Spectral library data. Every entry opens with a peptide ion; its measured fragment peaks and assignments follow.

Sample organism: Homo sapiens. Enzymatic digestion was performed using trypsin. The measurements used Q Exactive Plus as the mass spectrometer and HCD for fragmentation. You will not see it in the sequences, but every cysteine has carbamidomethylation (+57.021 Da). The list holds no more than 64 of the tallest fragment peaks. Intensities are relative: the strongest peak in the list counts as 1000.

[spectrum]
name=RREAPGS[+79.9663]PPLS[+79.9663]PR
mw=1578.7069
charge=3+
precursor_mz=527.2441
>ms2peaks
102.055 ... 59 immonium E
110.072 ... 202
112.087 ... 327 immonium R-NH3
113.071 ... 40
115.087 ... 207
116.071 ... 109
120.081 ... 40
127.086 ... 39
129.102 ... 1000
130.086 ... 215
136.076 ... 128
139.086 ... 220
141.102 ... 210
147.112 ... 229
157.108 ... 65 b2(2+)
158.092 ... 159 y1-NH3
167.081 ... 158
169.097 ... 249
169.133 ... 58
175.118 ... 777 y1
195.075 ... 67
195.112 ... 62
197.129 ... 59
207.632 ... 153
221.629 ... 134 b3(2+)
224.103 ... 66
254.162 ... 60 y2-H2O
255.145 ... 61 y2-NH3
257.148 ... 44 b4(2+)
269.152 ... 57
271.178 ... 45
272.171 ... 456 y2
276.170 ... 38 y5-H3PO4(2+)
305.675 ... 38 b5(2+)
320.187 ... 117
334.184 ... 180 b6(2+)
368.697 ... 373 b7-H3PO4(2+)
375.207 ... 45
376.209 ... 61
394.709 ... 210
417.226 ... 142 b8-H3PO4(2+)
428.256 ... 239
444.226 ... 39
451.748 ... 40
456.289 ... 132
461.924 ... 233
467.926 ... 119
468.273 ... 136
468.601 ... 40
481.295 ... 42
496.262 ... 228 b4-NH3
551.329 ... 217 y5-H3PO4
553.343 ... 216
556.800 ... 148
558.320 ... 60
559.311 ... 50
640.380 ... 40
648.384 ... 203 y6-H3PO4
649.379 ... 66
687.410 ... 47
719.363 ... 43
758.438 ... 161
855.498 ... 42
1598.595 ... 43
Assignment confidence: near certain, 99%

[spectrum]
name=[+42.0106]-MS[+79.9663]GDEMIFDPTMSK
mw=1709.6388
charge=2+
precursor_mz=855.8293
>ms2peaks
102.055 ... 240 immonium E
104.053 ... 95 immonium M
110.072 ... 50
115.087 ... 51
120.081 ... 256 immonium F
129.102 ... 203 y1-H2O
130.050 ... 61
130.086 ... 69 y1-NH3
136.076 ... 145
146.063 ... 58 a1
147.113 ... 116 y1
167.081 ... 56
169.097 ... 48
171.113 ... 77 PT-CO internal
174.058 ... 58 b1
181.061 ... 64
181.097 ... 110 PT-H2O internal
183.149 ... 63
185.056 ... 60
185.092 ... 50 DP-CO internal
187.071 ... 49
195.076 ... 52
199.071 ... 64
199.108 ... 117 PT internal
213.087 ... 60 DP internal
216.133 ... 77 y2-H2O
217.082 ... 108 DE-CO internal
226.118 ... 122
227.066 ... 78 DE-H2O internal
234.144 ... 248 y2
241.082 ... 117
242.077 ... 101
245.076 ... 269 DE internal
259.091 ... 76
272.105 ... 228
296.123 ... 55 DPT-H2O internal
300.101 ... 437 b3-H3PO4
312.135 ... 75 PTM-H2O internal
314.132 ... 49 DPT internal
330.147 ... 55 PTM internal
340.053 ... 81 S[+79.9663]GD internal
356.108 ... 62
365.185 ... 199 y3
371.119 ... 105
373.116 ... 46
399.168 ... 48
415.127 ... 943 b4-H3PO4
417.178 ... 84 PTMS internal
466.232 ... 69 y4
469.094 ... 50 S[+79.9663]GDE internal
513.104 ... 103 b4
516.175 ... 58
526.159 ... 160
544.170 ... 786 b5-H3PO4
545.273 ... 140 y5-H2O
563.285 ... 1000 y5
581.202 ... 76
642.147 ... 163 b5
675.207 ... 165 b6-H3PO4
678.313 ... 157 y6
679.305 ... 49
825.378 ... 257 y7
938.462 ... 145 y8
1069.502 ... 75 y9
Assignment confidence: near certain, 99%